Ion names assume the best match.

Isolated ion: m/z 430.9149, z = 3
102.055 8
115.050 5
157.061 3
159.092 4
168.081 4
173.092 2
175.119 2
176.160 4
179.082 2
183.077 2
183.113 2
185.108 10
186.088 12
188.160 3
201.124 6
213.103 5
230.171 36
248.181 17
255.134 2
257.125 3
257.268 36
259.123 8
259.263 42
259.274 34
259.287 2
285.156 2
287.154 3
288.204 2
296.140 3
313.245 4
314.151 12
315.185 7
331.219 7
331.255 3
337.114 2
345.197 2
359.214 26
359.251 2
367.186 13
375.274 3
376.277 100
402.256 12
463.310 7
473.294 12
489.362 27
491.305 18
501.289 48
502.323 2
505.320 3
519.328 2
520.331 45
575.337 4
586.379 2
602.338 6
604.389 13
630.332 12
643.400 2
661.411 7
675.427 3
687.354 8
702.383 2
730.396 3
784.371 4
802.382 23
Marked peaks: {"376.277": "y1+ +K[+229.1629]", "489.362": "y2+ +L", "604.389": "y3+ +D", "661.411": "y4+ +G", "359.214": "b1+ +[+229.1629]-E", "501.289": "b3+ +AA", "630.332": "b4+ +E", "687.354": "b5+ +G", "802.382": "b6+ +D", "359.251": "y1-NH3+", "586.379": "y3-H2O+", "643.400": "y4-H2O+", "784.371": "b6-H2O+", "331.219": "a1+", "402.256": "a2+", "473.294": "a3+", "602.338": "a4+", "102.055": "immonium E", "230.171": "tag ion"}
Putative peptide: [+229.1629]-EAAEGDLK[+229.1629]
Confidence: secure
Modified residues: a TMT 6/10/11-plex tag on the N-terminus and a TMT 6/10/11-plex tag on K8; Calculated monoisotopic mass: 1289.7233 Da; Precursor mass error: -0.3 ppm; Matched intensity: 50%; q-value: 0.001; From protein: Glyceraldehyde-3-phosphate dehydrogenase 1 (gapA, P09124); Taxon: Bacillus subtilis; Order taken from the database: none

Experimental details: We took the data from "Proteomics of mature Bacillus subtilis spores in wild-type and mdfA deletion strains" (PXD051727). This sample is of Bacillus subtilis PY79 origin. The sample: strain: PY79; material: mature spores; extract: high pH reversed-phase peptide fraction; fraction: 1. The protein sample was treated with trypsin for digestion. Mass spectrometer: Orbitrap Fusion.